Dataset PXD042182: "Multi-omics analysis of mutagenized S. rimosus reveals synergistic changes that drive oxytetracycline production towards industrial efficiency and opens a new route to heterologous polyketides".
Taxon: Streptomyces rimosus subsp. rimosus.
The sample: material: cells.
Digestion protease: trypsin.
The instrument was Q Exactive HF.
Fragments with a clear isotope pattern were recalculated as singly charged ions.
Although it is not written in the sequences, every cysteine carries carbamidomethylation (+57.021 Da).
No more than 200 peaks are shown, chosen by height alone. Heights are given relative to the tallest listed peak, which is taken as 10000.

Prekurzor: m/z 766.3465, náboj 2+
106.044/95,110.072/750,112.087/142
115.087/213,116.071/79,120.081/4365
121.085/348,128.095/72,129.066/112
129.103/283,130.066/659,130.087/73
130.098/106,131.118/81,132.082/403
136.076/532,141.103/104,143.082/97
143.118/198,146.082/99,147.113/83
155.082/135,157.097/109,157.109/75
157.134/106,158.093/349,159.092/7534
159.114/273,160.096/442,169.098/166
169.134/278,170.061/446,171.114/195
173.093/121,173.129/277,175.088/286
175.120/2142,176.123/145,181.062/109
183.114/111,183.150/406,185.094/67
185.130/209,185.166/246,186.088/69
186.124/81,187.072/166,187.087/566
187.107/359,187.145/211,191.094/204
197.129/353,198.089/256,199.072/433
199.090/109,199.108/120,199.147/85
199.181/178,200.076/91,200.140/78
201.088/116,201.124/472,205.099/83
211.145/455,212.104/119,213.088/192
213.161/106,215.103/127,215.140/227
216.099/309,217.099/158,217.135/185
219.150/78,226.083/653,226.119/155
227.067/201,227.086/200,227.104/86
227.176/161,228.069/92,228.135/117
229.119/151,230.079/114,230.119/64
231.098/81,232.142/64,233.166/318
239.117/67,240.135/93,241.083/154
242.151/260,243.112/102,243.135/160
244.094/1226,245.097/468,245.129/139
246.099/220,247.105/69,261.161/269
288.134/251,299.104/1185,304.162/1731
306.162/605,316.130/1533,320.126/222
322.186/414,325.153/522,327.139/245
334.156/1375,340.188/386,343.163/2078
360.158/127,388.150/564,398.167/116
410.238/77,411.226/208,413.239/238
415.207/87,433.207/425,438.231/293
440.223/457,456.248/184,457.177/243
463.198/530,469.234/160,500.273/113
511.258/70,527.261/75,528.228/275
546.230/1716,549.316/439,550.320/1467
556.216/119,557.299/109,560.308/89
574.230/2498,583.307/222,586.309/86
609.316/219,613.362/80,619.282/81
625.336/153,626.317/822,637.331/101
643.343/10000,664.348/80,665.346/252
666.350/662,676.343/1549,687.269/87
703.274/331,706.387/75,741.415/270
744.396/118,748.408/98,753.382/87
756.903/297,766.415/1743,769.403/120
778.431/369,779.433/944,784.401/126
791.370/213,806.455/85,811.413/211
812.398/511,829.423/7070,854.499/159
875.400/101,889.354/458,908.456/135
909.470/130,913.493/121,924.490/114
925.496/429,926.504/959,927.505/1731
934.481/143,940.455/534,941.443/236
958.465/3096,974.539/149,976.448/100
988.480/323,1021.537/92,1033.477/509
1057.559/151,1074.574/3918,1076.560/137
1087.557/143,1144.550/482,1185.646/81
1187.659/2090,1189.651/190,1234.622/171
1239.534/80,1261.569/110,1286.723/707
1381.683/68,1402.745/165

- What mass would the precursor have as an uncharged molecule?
  The expression (m/z − 1.00728) × 2 evaluates to 1530.678 Da.

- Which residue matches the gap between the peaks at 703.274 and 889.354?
  The gap comes to 186.080. The residue that fits is tryptophan (W), residue mass 186.079.

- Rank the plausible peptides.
  (pyro)-QEFWEWPLEER
Certainty: almost certain, 99%

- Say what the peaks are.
  643.34 y5, 159.09 imm W, 829.42 y6, 120.08 imm F, 958.47 y7, 574.23 b4, 175.12 y1, 304.16 y2, 316.13 int. WE, 334.16 int. FW, 626.32 y5-NH3, 306.16 int. FW-CO, 388.15 b3, 940.46 y7-H2O, 463.20 int. EFW, 812.40 y6-NH3, 1144.55 y8, 889.35 b6, 211.15 int. PL, 160.10 imm W 13C, 433.21 y3, 183.15 int. PL-CO, 340.19 int. PLE, 158.09 y1-NH3, 121.09 imm F 13C, 703.27 b5, 288.13 int. WE-CO, 941.44 y7-NH3, 215.14 int. LE-CO, 811.41 y6-H2O, 213.09 a2, 243.14 int. LE, 469.23 int. PLEE, 241.08 b2, 625.34 y5-H2O, 176.12 y1 13C, 112.09 imm R-NH3, 360.16 a3, 556.22 b4-H2O, 157.11 y1-H2O